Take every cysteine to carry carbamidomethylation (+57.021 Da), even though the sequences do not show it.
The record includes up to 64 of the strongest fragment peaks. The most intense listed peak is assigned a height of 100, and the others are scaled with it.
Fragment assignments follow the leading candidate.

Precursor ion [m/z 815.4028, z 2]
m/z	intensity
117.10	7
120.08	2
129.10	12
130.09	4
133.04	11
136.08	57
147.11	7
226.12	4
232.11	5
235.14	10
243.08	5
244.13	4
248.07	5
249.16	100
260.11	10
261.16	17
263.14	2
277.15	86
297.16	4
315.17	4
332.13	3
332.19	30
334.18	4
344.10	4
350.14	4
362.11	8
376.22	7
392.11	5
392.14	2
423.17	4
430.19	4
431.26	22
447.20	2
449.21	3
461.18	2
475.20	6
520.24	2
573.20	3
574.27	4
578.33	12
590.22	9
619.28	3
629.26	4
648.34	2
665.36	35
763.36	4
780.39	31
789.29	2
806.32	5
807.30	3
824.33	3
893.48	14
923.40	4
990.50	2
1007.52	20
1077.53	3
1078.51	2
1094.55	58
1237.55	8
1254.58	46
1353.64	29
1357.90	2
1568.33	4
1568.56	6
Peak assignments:
mz,ion
147.11,y1
261.16,y2
332.19,y3
431.26,y4
578.33,y5
665.36,y6
780.39,y7
893.48,y8
1007.52,y9
1094.55,y10
1254.58,y11
1353.64,y12
277.15,b2
376.22,b3
129.10,y1-H2O
130.09,y1-NH3
244.13,y2-NH3
315.17,y3-NH3
648.34,y6-NH3
763.36,y7-NH3
990.50,y9-NH3
1077.53,y10-NH3
1237.55,y11-NH3
619.28,y11-NH3²⁺
249.16,a2
232.11,internal-VC-CO
235.14,internal-YV-CO
248.07,internal-CS
260.11,internal-VC
263.14,internal-YV
332.13,internal-DSF-H2O
334.18,internal-SFV
344.10,internal-CSN-H2O
350.14,internal-DSF
362.11,internal-CSN
423.17,internal-YVC
430.19,internal-SNLD
449.21,internal-DSFV
461.18,internal-VCSN
475.20,internal-CSNL
120.08,imm F
133.04,imm C(cam)
136.08,imm Y
Proposed peptide: IYVCSNLDSFVANK
ID confidence: 99%
Molecular formula: C72H112N18O23S
Calculated monoisotopic mass: 1628.7868 Da
Precursor error: +2.6 ppm
Matched intensity: 89%
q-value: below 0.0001
Measured neutral mass: 1628.791 Da
Order taken from the database: I1-Y2

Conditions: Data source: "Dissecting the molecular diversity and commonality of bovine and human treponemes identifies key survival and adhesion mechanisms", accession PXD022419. Sample conditions: organism: Treponema phagedenis; material: cell pellet. For digestion, trypsin was used. Measurements were performed with Q Exactive as the instrument.